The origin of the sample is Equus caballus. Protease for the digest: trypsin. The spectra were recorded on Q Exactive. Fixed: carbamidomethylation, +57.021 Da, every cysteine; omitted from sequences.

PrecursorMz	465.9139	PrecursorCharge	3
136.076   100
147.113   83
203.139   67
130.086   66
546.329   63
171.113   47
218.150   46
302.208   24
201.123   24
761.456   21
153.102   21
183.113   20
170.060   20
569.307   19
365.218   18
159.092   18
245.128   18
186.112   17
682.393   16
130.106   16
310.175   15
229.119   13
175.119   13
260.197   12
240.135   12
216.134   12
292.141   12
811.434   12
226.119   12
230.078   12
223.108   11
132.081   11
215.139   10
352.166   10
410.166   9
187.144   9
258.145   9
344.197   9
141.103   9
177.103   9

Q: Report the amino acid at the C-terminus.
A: Residue: lysine (K).

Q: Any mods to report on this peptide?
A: The answer is no.

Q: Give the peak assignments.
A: {"147.11": "y1", "218.15": "y2", "365.22": "y3", "183.11": "y3++", "569.31": "y5", "682.39": "y6", "811.43": "y7", "229.12": "b2", "130.09": "y1-NH3", "201.12": "a2", "352.17": "internal GFF"}

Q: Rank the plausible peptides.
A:
1. LDNNKELGFFAK | 99%

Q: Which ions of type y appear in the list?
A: y1, y2, y3, y5, y6 and y7.

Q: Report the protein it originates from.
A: isocitrate dehydrogenase (NADP(+)) (IDH1, A0A9L0TM63), residues 573 to 584.

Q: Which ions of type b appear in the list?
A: b2.

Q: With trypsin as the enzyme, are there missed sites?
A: 1; cleavage was missed after K5.